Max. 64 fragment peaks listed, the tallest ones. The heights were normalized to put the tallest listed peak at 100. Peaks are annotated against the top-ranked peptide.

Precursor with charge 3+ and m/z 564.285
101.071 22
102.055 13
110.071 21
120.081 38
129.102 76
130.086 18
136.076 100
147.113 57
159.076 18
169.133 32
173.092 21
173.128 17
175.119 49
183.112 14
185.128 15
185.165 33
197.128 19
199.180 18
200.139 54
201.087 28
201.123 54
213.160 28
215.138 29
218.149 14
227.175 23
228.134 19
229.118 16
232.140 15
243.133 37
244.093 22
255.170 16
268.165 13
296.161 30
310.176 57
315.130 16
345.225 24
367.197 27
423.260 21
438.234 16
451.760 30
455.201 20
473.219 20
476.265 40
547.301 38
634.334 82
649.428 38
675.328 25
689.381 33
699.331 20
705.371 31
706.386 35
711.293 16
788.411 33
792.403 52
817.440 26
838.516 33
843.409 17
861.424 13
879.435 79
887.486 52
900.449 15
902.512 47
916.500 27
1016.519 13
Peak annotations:
* 175.119 = y1
* 232.140 = y2
* 345.225 = y3
* 476.265 = y4
* 547.301 = y5
* 634.334 = y6
* 705.371 = y7
* 792.403 = y8
* 879.435 = y9
* 201.087 = b2
* 699.331 = b7
* 861.424 = y9-H2O
* 296.161 = b3-H2O
* 367.197 = b4-H2O
* 438.234 = b5-H2O
* 102.055 = a1
* 173.092 = a2
* 315.130 = int ADQ
* 101.071 = imm. Q
Interpretation: EALAADQLSSASAMLGR [high, 99%]
Mods: none | Theoretical neutral mass: 1689.8356 Da | Matched intensity: 31% | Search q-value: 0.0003 | Precursor neutral mass: 1689.833 Da | Order not fixed by the main ion series: E1-A2, L3-Q7

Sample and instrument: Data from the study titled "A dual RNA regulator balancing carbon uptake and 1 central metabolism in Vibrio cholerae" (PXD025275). The specimen is from Vibrio cholerae O1 biovar El Tor str. N16961. Experimental condition: material: cell lysate immunoprecipitate; genotype: wild type with empty vector control; treatment: anti-FLAG pull-down; medium: LB; time: mid-log phase. Protein digestion was performed with trypsin. How were the spectra acquired? On Q Exactive Plus, using HCD.